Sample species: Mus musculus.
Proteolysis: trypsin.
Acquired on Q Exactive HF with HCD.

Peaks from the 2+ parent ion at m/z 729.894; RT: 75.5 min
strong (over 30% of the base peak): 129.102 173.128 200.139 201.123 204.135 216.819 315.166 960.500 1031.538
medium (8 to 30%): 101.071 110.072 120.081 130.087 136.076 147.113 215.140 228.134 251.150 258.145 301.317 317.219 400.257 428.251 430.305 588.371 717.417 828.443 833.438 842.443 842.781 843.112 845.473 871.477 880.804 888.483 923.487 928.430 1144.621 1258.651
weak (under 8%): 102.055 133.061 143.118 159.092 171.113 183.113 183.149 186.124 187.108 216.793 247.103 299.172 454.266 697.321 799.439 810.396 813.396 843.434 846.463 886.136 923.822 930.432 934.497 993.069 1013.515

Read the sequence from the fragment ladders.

Precursor neutral mass is 1457.773 Da (m/z 729.894, charge state 2+).

y fragments, read from the C-terminus, starting with one water and one proton (19.018):
y1 147.113: +128.095 = K
y2 204.135: +57.022 = G
y3 317.219: +113.084 = L/I
y4 430.305: +113.086 = L/I
y6 588.371: +158.066 = a gap, perhaps A + S, or G + T
y7 717.417: +129.046 = E
y8 845.473: +128.056 = Q
y9 960.500: +115.027 = D
y10 1031.538: +71.038 = A
y11 1144.621: +113.083 = L/I
From: last y ion; to: whole peptide (MH+); difference: 314.16 = a gap, perhaps K + W

The b-ion series, read from the N-terminus, with a start of 1.007 (one proton):
b2 201.123: +200.116 = a gap, perhaps L/I + S, or T + V
b3 315.166: +114.043 = N
b4 428.251: +113.085 = L/I
b 928.430: +500.179 = an unresolved gap

Between the cleavages of b 928.430 and y 588.371, by the precursor mass: 57.01 = G
Between the cleavages of b 928.430 and y 430.305, by the precursor mass: 101.05 = T

The steps fix [200.116 Da]NLADQEGTLLGK, where a mass stands for residues that they leave open. L is written for L/I.

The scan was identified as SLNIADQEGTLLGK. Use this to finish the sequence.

200.116: SL, 200.116 by calculation
Whole peptide: calculated 1457.773 Da, measured 1457.773.

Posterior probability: 99%
Peak identities:
* 1031.538 = y10
* 315.166 = b3
* 173.128 = a2
* 200.139 = int(LN-CO)
* 201.123 = b2
* 960.500 = y9
* 204.135 = y2
* 129.102 = y1-H2O
* 147.113 = y1
* 228.134 = int(LN)
* 588.371 = y6
* 1144.621 = y11
* 317.219 = y3
* 130.087 = y1-NH3
* 828.443 = y8-NH3
* 717.417 = y7
* 400.257 = a4
* 845.473 = y8
* 101.071 = imm. Q
* 430.305 = y4
* 428.251 = b4
* 928.430 = b9
* 215.140 = int(TL)
* 299.172 = int(NIA)
* 171.113 = int(LG)
* 143.118 = int(LG-CO)
* 183.113 = b2-H2O
* 187.108 = y2-NH3
* 186.124 = y2-H2O
* 102.055 = imm. E